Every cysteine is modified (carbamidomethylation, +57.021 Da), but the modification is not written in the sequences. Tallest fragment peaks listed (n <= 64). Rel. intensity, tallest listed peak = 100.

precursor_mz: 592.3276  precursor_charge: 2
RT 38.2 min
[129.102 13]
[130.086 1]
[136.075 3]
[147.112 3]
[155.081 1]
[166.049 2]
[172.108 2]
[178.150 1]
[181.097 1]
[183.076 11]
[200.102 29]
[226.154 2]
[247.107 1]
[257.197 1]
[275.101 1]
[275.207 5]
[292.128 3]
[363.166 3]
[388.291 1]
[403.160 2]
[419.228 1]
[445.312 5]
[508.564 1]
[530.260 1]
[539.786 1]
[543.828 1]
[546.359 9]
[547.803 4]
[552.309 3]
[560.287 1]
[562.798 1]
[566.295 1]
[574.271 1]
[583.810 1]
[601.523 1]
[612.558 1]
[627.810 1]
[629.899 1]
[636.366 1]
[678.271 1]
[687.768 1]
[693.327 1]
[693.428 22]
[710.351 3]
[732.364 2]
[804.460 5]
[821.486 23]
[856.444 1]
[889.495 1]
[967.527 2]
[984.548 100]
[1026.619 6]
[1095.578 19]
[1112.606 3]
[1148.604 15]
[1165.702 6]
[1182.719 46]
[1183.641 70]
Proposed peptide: AQYQFTGIKK
Confidence: very strong
Error: +0.8 ppm | Explained intensity: 75% | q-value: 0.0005 | Species: Homo sapiens | Neutral mass: 1182.641 Da | Order not fixed by the main ion series: none
Annotation:
984.55  y8+
1183.64  precursor+
200.10  b2+
821.49  y7+
693.43  y6+
1095.58  y9-NH3+
129.10  y1-H2O+
183.08  b2-NH3+
546.36  y5+
804.46  y7-NH3+
275.21  y2+
445.31  y4+
547.80  y9-H2O++
147.11  y1+
363.17  b3+
1112.61  y9+
292.13  internal-QY
136.08  immonium Y
967.53  y8-NH3+
172.11  a2+
583.81  precursor-NH3++
257.20  y2-H2O+
130.09  y1-NH3+
419.23  internal-FTGI
388.29  y3+

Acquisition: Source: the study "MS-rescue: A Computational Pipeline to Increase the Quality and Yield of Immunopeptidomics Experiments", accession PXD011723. The sample derives from Homo sapiens. Data were acquired on peptides that had not been treated with a protease. MS/MS acquired on Orbitrap Fusion Lumos.